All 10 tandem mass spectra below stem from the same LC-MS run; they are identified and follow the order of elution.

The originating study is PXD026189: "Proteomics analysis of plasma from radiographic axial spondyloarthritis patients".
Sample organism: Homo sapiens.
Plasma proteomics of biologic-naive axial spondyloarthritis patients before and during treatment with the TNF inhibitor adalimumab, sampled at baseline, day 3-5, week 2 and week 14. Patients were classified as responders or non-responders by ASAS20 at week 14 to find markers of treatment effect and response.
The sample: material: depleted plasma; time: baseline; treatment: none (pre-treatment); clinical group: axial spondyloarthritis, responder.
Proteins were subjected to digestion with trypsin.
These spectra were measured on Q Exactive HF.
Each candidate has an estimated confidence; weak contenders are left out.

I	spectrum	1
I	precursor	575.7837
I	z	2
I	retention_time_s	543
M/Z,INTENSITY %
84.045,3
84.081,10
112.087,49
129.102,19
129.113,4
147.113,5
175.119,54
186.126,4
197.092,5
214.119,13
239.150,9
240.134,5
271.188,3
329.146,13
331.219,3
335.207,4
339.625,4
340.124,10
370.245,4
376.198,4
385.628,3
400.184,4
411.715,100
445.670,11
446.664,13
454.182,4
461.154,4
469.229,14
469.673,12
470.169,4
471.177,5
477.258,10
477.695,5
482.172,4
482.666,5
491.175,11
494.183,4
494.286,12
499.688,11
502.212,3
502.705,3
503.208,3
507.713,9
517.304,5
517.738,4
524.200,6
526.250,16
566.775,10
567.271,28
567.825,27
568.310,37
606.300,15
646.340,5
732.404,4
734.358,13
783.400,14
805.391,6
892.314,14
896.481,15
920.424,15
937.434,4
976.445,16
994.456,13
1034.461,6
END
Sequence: VNDAQEYRR (0.99)
Elemental formula: C47H75N17O17
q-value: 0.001
Order taken from the database: Q5-E6
Fragment matches: imm(E-H2O) (84.05), imm(R-NH3) (112.09), imm(R) (129.11), y1 (175.12), a2 (186.13), b2-NH3 (197.09), b2 (214.12), b3 (329.15), y2 (331.22), y5++ (376.20), b4 (400.18), y6++ (411.72), y7++ (469.23), y3-NH3 (477.26), y3 (494.29), y8-NH3++ (517.74), y8++ (526.25), parent-H2O++ (566.78), parent-NH3++ (567.27), y4-NH3 (606.30), y5-NH3 (734.36), y6-NH3 (805.39), y7-NH3 (920.42), b8 (976.45), y8-NH3 (1034.46)

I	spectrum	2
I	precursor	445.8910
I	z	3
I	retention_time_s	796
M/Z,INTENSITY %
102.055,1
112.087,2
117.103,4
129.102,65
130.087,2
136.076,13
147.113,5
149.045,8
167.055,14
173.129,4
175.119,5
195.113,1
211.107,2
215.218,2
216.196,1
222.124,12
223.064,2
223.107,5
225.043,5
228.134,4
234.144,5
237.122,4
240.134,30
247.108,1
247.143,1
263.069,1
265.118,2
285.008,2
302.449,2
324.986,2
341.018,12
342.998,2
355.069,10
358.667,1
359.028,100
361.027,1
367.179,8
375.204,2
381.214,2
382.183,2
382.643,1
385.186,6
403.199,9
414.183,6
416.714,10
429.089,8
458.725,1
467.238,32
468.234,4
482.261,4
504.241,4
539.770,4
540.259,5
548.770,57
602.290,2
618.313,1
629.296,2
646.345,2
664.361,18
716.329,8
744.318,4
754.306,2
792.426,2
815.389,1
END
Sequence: (-17.03)-QKYTVNQC(+57.02)RR (0.99)
Elemental formula: C55H90N20O17S
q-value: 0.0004
Order taken from the database: Q1-K2, N6-R9
Fragment matches: imm(R-NH3) (112.09), imm(Y) (136.08), y1 (175.12), b2-H2O (222.12), b2-NH3 (223.11), b2 (240.13), y5-NH3++ (358.67), y5++ (367.18), a3 (375.20), b3-H2O (385.19), b3 (403.20), y6++ (416.71), y7-NH3++ (458.73), y7++ (467.24), b4 (504.24), y8-H2O++ (539.77), y8-NH3++ (540.26), y8++ (548.77), y5-NH3 (716.33), y6-NH3 (815.39)

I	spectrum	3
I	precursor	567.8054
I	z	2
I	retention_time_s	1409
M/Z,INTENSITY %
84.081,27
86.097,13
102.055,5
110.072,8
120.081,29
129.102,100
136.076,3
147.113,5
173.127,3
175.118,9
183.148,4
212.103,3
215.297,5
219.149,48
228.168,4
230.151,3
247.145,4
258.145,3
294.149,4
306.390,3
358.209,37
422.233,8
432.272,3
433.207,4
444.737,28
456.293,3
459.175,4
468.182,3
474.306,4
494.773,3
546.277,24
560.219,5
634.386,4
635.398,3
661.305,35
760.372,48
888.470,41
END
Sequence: FVKVDSHFR (0.99)
Elemental formula: C53H79N15O13
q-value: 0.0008
Order taken from the database: F1-V2, S6-F8
Fragment matches: imm(K-NH3) (84.08), imm(H) (110.07), imm(F) (120.08), y1 (175.12), a2 (219.15), VK internal (228.17), b2 (247.15), b3-NH3 (358.21), y7++ (444.74), b4-H2O (456.29), b4 (474.31), y4 (546.28), y5 (661.31), y6 (760.37), y7 (888.47)

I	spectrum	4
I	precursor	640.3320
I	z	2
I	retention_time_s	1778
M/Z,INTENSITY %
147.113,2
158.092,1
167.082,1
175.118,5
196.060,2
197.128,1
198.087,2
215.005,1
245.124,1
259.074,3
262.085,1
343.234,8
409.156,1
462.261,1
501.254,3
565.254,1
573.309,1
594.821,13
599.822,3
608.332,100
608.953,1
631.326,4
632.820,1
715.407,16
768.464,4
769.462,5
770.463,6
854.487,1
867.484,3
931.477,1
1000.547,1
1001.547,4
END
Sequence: M(+15.99)NFRPGVLSSR (0.99)
Elemental formula: C54H90N18O16S
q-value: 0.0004
Order taken from the database: M1-N2, P5-V7
Fragment matches: y1-NH3 (158.09), y1 (175.12), b2-CH4SO (198.09), y2-NH3 (245.12), b2 (262.09), b3 (409.16), y4 (462.26), b4-CH4SO (501.25), b4 (565.25), parent-CH4SO++ (608.33), parent-H2O++ (631.33), y7 (715.41), y8-NH3 (854.49), b8-CH4SO (867.48), b8 (931.48), y9-NH3 (1001.55)

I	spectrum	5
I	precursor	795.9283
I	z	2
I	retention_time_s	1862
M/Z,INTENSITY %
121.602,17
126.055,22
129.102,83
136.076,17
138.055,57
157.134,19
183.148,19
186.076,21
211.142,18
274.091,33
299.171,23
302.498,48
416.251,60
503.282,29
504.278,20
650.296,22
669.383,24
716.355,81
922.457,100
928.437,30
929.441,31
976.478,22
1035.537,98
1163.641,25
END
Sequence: AINEKLGQYASPTAK (0.90)
Elemental formula: C70H115N19O23
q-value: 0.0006
Order taken from the database: A1-N3, G7-A10, P12-K15
Fragment matches: y1-H2O (129.10), imm(Y) (136.08), a2 (157.13), b3 (299.17), y4 (416.25), y5 (503.28), y9 (922.46), y10 (1035.54), y11 (1163.64)

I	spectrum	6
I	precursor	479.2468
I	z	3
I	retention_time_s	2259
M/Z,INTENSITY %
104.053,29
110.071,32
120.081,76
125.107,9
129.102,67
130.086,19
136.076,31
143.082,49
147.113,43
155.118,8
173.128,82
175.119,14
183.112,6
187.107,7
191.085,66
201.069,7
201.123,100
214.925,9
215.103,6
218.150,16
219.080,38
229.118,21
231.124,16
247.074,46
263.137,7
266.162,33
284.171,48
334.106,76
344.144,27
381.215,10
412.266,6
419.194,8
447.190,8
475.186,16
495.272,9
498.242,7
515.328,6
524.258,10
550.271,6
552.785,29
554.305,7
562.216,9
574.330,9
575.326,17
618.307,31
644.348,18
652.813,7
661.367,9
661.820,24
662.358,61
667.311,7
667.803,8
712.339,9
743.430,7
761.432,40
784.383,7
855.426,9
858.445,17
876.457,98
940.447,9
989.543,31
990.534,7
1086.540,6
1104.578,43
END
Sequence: LSMDIDVSYKHK (0.99)
Elemental formula: C63H102N16O20S
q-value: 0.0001
Order taken from the database: none
Fragment matches: imm(M) (104.05), imm(H) (110.07), y1-H2O (129.10), y1-NH3 (130.09), imm(Y) (136.08), y1 (147.11), a2 (173.13), b2-H2O (183.11), VS internal (187.11), SM-CO internal (191.09), SM-H2O internal (201.07), b2 (201.12), DV internal (215.10), SM internal (219.08), DI internal (229.12), MD internal (247.07), y2-H2O (266.16), y2 (284.17), SMD internal (334.11), DID internal (344.14), y6++ (381.22), y3 (412.27), a4 (419.19), b4 (447.19), MDID internal (475.19), y8++ (495.27), y9++ (552.79), y4 (575.33), y10++ (618.31), y5-H2O (644.35), y11-H2O++ (652.81), y11++ (661.82), y5 (662.36), y6-H2O (743.43), y6 (761.43), y7-H2O (858.45), y7 (876.46), y8 (989.54), y9-H2O (1086.54), y9 (1104.58)

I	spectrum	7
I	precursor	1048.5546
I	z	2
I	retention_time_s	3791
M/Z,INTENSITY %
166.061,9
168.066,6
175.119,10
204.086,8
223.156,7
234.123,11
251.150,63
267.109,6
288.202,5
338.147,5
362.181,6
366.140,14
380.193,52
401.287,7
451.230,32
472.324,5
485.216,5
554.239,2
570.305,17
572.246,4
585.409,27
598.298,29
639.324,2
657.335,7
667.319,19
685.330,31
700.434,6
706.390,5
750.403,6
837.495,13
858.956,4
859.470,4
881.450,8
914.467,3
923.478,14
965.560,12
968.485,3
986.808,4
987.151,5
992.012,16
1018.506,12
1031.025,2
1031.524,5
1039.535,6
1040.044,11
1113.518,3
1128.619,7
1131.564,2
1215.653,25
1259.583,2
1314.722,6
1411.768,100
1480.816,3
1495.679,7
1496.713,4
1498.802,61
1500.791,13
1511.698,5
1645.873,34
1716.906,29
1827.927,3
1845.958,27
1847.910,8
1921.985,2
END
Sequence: LHEAFSPVSYQHDLALLR (0.99)
Elemental formula: C96H146N26O27
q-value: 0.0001
Order taken from the database: none
Fragment matches: y1 (175.12), a2 (223.16), b2 (251.15), HE internal (267.11), y2 (288.20), HEA internal (338.15), b3-H2O (362.18), b3 (380.19), y3 (401.29), b4 (451.23), y4 (472.32), HEAF internal (485.22), a5 (570.31), y5 (585.41), b5 (598.30), a6 (657.34), b6-H2O (667.32), b6 (685.33), y6 (700.43), y12++ (706.39), y7 (837.50), y15++ (858.96), b8 (881.45), y16-H2O++ (914.47), y16++ (923.48), y8 (965.56), b9 (968.49), y17++ (992.01), parent-H2O++ (1039.54), parent-NH3++ (1040.04), y9 (1128.62), y10 (1215.65), y11 (1314.72), y12 (1411.77), y13 (1498.80), b13 (1511.70), y14 (1645.87), y15 (1716.91), y16-H2O (1827.93), y16 (1845.96), b17 (1921.99)

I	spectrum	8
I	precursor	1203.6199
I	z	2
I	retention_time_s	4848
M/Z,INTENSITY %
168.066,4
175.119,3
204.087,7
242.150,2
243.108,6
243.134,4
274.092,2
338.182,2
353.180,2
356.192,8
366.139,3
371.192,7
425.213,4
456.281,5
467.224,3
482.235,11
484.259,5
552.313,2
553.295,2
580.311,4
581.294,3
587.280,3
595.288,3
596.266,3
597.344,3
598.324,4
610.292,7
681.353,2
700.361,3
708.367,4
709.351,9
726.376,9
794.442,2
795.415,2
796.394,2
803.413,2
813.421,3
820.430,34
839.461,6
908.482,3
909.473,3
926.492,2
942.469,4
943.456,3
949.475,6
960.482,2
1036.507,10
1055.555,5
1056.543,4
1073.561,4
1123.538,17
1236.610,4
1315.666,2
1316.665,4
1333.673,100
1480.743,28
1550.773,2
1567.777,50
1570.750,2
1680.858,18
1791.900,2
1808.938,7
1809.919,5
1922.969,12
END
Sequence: LEAGINQLSFPLSSEPIQGSYR (0.99)
Elemental formula: C107H168N28O35
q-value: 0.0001
Order taken from the database: L1-E2, A3-G4, P16-I17
Fragment matches: y1 (175.12), QL internal (242.15), NQ internal (243.11), b2 (243.13), y2 (338.18), b4-H2O (353.18), INQ internal (356.19), b4 (371.19), y3 (425.21), y4 (482.24), b6-H2O (580.31), b6-NH3 (581.29), b6 (598.32), y5 (610.29), b7-H2O (708.37), b7-NH3 (709.35), b7 (726.38), y7 (820.43), b8 (839.46), b9-H2O (908.48), b9-NH3 (909.47), b9 (926.49), y8 (949.48), y9 (1036.51), b10-H2O (1055.56), b10-NH3 (1056.54), b10 (1073.56), y10 (1123.54), y11 (1236.61), y12-H2O (1315.67), y12-H2O isotope (1316.67), y12 (1333.67), y13 (1480.74), y14 (1567.78), y15 (1680.86), y16-NH3 (1791.90), y17 (1922.97)

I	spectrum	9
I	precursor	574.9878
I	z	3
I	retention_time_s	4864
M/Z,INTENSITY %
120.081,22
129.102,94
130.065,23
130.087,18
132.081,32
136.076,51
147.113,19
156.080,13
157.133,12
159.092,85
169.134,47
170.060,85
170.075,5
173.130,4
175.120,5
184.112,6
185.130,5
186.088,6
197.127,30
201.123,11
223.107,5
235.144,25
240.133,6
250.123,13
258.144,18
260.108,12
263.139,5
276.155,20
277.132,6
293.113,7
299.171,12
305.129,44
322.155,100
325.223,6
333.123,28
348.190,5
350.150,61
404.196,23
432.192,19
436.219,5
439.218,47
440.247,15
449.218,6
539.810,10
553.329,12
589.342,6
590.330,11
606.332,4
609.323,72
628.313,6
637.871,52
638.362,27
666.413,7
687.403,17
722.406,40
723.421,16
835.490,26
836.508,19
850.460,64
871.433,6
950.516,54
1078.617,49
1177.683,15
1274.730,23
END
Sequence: WYVPVKDLLGIYEK (0.99)
Elemental formula: C85H127N17O21
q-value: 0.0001
Order taken from the database: W1-Y2, G10-I11
Fragment matches: y1-H2O (129.10), y1-NH3 (130.09), imm(Y) (136.08), y1 (147.11), imm(W) (159.09), VP-CO internal (169.13), VP internal (197.13), YV-CO internal (235.14), y2-H2O (258.14), YV internal (263.14), y2 (276.16), YE internal (293.11), a2 (322.16), PVK internal (325.22), b2 (350.15), b7-NH3++ (436.22), y3 (439.22), PVKD internal (440.25), b3 (449.22), y9++ (539.81), PVKDL internal (553.33), y10++ (589.34), y5 (609.32), y11++ (637.87), PVKDLL internal (666.41), y12++ (687.40), y6 (722.41), y7 (835.49), b7-NH3 (871.43), y8 (950.52), y9 (1078.62), y10 (1177.68), y11 (1274.73)

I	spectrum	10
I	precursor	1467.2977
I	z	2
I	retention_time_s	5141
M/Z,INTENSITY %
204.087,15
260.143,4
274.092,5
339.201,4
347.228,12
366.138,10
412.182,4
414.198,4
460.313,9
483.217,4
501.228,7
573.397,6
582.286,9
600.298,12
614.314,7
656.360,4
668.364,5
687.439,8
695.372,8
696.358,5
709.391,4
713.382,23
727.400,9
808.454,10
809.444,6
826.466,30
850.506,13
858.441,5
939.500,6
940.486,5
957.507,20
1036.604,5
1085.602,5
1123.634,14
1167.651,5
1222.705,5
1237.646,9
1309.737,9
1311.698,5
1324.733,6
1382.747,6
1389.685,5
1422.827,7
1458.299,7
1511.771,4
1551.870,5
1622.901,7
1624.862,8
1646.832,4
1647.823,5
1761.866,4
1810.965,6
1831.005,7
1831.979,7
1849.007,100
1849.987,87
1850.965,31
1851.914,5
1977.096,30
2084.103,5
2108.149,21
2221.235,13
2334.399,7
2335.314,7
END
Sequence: AVDQSVLLMKPEAELSVSSVYNLLTVK (0.99)
Elemental formula: C131H221N31O42S
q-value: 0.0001
Order taken from the database: A1-D3, P11-E12, S19-V20, T25-K27
Fragment matches: MK internal (260.14), y3 (347.23), b4 (414.20), y4 (460.31), b5-H2O (483.22), b5 (501.23), y5 (573.40), b6-H2O (582.29), b6 (600.30), y6 (687.44), b7-H2O (695.37), b7-NH3 (696.36), b7 (713.38), b8-H2O (808.45), b8-NH3 (809.44), b8 (826.47), y7 (850.51), b9-H2O (939.50), b9-NH3 (940.49), b9 (957.51), y9 (1036.60), b10 (1085.60), y10 (1123.63), y21++ (1167.65), y11 (1222.71), b23++ (1237.65), y12 (1309.74), b12 (1311.70), y24++ (1324.73), b13 (1382.75), y13 (1422.83), parent-H2O++ (1458.30), b14 (1511.77), y14 (1551.87), y15 (1622.90), b15 (1624.86), b17 (1810.97), y17-NH3 (1831.98), y17 (1849.01), y18 (1977.10), b20 (2084.10), y19 (2108.15), y20 (2221.24)